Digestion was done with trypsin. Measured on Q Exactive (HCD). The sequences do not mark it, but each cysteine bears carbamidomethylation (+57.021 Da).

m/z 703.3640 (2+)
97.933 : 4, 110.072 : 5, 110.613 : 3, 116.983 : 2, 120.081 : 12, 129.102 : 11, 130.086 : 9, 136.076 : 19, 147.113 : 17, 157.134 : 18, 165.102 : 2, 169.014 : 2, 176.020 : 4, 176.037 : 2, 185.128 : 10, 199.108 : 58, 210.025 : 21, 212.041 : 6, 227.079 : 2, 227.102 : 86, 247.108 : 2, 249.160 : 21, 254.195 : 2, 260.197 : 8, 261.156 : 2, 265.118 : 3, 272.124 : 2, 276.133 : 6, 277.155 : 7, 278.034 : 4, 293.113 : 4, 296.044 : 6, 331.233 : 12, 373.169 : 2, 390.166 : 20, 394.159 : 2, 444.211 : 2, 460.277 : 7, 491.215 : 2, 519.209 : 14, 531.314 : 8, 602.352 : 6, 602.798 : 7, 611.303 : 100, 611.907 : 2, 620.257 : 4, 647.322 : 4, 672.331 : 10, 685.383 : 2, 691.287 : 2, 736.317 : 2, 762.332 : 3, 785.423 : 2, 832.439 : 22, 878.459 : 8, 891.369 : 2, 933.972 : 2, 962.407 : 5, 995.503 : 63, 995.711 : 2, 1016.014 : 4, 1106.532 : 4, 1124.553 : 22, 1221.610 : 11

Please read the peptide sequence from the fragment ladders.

With a charge of 2+, the precursor at m/z 703.3640 amounts to 1404.713 Da as a neutral molecule.

y fragments, read from the C-terminus, starting with one water and one proton (19.018):
y1 147.113: +128.095 = K
y2 260.197: +113.084 = L/I
y3 331.233: +71.036 = A
y4 460.277: +129.044 = E
y5 531.314: +71.037 = A
y6 602.352: +71.038 = A
y8 832.439: +230.087 = a gap that fits E + T (order open)
y9 995.503: +163.064 = Y
y10 1124.553: +129.050 = E
The whole peptide (MH+) lies 281.17 above the last y ion, matching an unresolved gap

Reading, N- to C-terminus: [281.17 Da]EY[230.087 Da]AAEALK (unresolved stretches are given as masses). I and L are not distinguished.

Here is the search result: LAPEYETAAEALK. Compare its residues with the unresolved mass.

281.17 Da is LAP, whose residues add up to 281.174.
230.087 Da is ET, whose residues add up to 230.090.
The peptide's calculated mass is 1404.714 Da.

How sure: very high
Marked peaks: [(129.102, "y1-H2O+"), (130.086, "y1-NH3+"), (136.076, "imm(Y)"), (147.113, "y1+"), (157.134, "a2+"), (185.128, "b2+"), (199.108, "internal-PE-CO"), (227.102, "internal-PE"), (260.197, "y2+"), (265.118, "internal-EY-CO"), (272.124, "internal-AAE"), (293.113, "internal-EY"), (331.233, "y3+"), (373.169, "internal-ETAA"), (390.166, "internal-PEY"), (394.159, "internal-YET"), (460.277, "y4+"), (519.209, "internal-PEYE"), (531.314, "y5+"), (602.352, "y6+"), (611.303, "y11++"), (620.257, "internal-PEYET"), (685.383, "y7-H2O+"), (832.439, "y8+"), (995.503, "y9+"), (1106.532, "y10-H2O+"), (1124.553, "y10+")]